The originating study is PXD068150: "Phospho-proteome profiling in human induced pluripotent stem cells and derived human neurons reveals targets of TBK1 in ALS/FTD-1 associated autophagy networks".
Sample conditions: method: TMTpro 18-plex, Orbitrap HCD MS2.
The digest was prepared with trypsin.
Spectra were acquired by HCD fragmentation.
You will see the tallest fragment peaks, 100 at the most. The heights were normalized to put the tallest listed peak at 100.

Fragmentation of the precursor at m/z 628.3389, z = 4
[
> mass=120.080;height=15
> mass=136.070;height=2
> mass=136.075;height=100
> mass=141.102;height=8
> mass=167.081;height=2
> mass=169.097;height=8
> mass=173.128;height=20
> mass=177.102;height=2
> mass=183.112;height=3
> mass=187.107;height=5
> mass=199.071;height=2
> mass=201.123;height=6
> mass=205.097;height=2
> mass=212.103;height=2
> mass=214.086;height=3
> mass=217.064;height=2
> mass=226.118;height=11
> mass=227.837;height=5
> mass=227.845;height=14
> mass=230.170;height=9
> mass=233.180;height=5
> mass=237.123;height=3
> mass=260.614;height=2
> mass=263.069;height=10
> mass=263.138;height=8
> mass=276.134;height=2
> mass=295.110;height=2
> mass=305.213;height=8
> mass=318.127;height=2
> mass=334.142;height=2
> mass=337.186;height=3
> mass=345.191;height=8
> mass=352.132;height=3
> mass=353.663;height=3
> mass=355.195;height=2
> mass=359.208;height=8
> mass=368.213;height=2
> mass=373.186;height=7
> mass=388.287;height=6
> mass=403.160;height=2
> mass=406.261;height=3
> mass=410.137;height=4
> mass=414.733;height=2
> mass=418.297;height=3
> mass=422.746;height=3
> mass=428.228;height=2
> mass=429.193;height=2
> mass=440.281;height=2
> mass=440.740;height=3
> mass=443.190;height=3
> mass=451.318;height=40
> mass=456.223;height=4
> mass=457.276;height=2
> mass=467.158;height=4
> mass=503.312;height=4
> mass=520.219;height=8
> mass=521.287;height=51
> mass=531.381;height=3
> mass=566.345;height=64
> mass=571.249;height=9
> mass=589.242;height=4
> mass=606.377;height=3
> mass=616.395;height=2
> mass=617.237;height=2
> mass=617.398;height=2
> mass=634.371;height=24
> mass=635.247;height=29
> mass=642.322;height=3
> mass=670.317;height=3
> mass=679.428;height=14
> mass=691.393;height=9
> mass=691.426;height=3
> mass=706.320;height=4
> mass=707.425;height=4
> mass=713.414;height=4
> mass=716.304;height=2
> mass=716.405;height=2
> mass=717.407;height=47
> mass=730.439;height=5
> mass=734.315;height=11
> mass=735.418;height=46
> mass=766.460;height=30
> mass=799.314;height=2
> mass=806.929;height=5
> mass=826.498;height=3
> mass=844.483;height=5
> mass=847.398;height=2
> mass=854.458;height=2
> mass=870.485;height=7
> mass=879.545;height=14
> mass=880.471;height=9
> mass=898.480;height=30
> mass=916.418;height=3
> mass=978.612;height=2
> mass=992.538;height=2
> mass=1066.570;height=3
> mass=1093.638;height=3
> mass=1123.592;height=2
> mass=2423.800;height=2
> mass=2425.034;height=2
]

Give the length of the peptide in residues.
It contains 17 residues.

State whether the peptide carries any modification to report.
Yes, record a TMTpro tag on the N-terminus, oxidation on M10 and a TMTpro tag on K17.

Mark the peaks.
451.318 [y1+ +K(+304.21)], 566.345 [y2+ +D], 679.428 [y3+ +I], 766.460 [y4+ +S], 879.545 [y5+ +I], 978.612 [y6+ +V], 1093.638 [y7+ +D], 806.929 [y12++], 406.261 [b1+ +(+304.21)-T], 521.287 [b2+ +D], 634.371 [b3+ +I], 735.418 [b4+ +T], 898.480 [b5+ +Y], 1066.570 [b7+ +PA], 1123.592 [b8+ +G], 717.407 [b4-H2O+], 880.471 [b5-H2O+], 606.377 [a3+], 707.425 [a4+], 870.485 [a5+], 141.102 [int. PA-CO], 169.097 [int. PA], 173.128 [int. IS-CO], 177.102 [int. GF-CO], 183.112 [int. IS-H2O], 201.123 [int. IS], 205.097 [int. GF], 226.118 [int. PAG], 263.069 [int. M(+15.99)D], 276.134 [int. AGF], 295.110 [int. FM(+15.99)], 352.132 [int. GFM(+15.99)], 373.186 [int. PAGF], 410.137 [int. FM(+15.99)D], 467.158 [int. GFM(+15.99)D], 520.219 [int. PAGFM(+15.99)], 635.247 [int. PAGFM(+15.99)D], 120.080 [immonium F], 136.075 [immonium Y], 305.213 [tag ion]

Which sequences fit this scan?
(+304.21)-TDITYPAGFM(+15.99)DVISIDK(+304.21)
Match confidence: 0.99
Other possibilities: none

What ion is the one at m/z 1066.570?
The identity of the m/z 1066.570 peak is b7+: the first 7 residues (TDITYPA), charge 1+.

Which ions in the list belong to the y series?
y1, y2, y3, y4, y5, y6, y7 and y12.